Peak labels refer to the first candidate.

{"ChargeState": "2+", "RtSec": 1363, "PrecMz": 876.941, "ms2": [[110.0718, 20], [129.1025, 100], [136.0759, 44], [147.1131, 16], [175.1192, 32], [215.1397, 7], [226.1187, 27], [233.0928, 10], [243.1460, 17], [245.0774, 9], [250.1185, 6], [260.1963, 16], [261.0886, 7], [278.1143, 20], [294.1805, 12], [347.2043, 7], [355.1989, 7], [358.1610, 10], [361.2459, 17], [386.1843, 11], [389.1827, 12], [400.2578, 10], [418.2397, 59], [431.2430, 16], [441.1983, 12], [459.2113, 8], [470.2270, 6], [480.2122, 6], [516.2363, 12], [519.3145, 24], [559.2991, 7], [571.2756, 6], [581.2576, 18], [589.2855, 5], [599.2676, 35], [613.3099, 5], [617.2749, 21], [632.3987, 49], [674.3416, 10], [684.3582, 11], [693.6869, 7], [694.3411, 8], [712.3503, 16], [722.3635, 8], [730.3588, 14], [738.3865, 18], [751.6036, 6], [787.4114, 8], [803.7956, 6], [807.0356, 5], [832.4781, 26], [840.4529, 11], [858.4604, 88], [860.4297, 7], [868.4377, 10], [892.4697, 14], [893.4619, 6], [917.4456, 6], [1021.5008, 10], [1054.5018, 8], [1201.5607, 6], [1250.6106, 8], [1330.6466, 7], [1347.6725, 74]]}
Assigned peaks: y1 (147.1131) | y2 (294.1805) | y3 (431.2430) | y4 (559.2991) | y5 (722.3635) | y7 (892.4697) | y10 (1250.6106) | y11 (1347.6725) | y11^2 (674.3416) | y12^2 (738.3865) | b2 (278.1143) | b12^2 (730.3588) | y1-H2O (129.1025) | y11-NH3 (1330.6466) | b2-NH3 (261.0886) | b3-NH3 (389.1827) | b10-NH3^2 (589.2855) | a2 (250.1185) | immonium H (110.0718) | immonium Y (136.0759)
Sequences that fit:
  YNKPTQEGLYQHFK (99%)
Modifications: none
Molecular formula: C81H117N21O23
Backbone bonds with an ion: 9 of 13
Precursor neutral mass: 1751.867 Da
Specificity: one end was not made by the enzyme
Order not shown by the fragments: Y1-N2, T5-E7, G8-L9

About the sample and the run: Protein cleavage by trypsin. Acquisition instrument: Q Exactive.